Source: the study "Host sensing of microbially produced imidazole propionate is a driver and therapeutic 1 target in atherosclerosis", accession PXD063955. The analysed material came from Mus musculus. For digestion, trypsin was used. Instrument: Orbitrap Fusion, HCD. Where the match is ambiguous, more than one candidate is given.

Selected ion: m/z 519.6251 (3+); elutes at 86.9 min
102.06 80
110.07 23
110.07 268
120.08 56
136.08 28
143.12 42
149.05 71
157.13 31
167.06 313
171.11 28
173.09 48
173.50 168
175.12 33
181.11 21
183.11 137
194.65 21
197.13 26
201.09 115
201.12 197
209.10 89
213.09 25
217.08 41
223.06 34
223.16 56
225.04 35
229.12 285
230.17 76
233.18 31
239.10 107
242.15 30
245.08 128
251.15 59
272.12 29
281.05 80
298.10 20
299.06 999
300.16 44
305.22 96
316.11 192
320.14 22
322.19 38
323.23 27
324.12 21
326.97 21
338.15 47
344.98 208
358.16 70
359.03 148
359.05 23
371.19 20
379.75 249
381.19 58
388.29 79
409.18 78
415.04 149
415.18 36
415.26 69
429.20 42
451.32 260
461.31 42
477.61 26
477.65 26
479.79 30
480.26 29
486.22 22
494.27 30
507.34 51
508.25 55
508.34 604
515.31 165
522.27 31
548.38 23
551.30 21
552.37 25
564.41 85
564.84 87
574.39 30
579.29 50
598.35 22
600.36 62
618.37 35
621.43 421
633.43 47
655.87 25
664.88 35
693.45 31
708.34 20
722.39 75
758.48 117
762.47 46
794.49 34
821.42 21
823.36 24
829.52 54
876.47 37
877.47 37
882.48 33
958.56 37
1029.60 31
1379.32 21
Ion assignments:
451.32: y1 +K[+304.2071]
508.34: y2 +G
621.43: y3 +L
758.48: y4 +H
379.75: y4++
829.52: y5 +A
415.26: y5++
958.56: y6 +E
479.79: y6++
1029.60: y7 +A
515.31: y7++
564.84: y8++ +V
600.36: y9++ +A
664.88: y10++ +E
722.39: y11++ +D
229.12: b2 +LD
358.16: b3 +E
429.20: b4 +A
655.87: y10-H2O++
201.12: a2
242.15: int. AVA
272.12: int. AEA
298.10: int. DEA-H2O
300.16: int. EAV
316.11: int. DEA
320.14: int. EAH-H2O
322.19: int. AHL
338.15: int. EAH
371.19: int. EAVA
409.18: int. AEAH
415.18: int. DEAV
102.06: immonium E
110.07: immonium H
305.22: cleaved tag
Candidates, best first:
- LDEAVAEAHLGK[+304.2071] [0.99]
PTMs: a TMTpro tag on K12
Calculated mass: 1555.8531 Da
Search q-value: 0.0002
Neutral mass: 1555.853 Da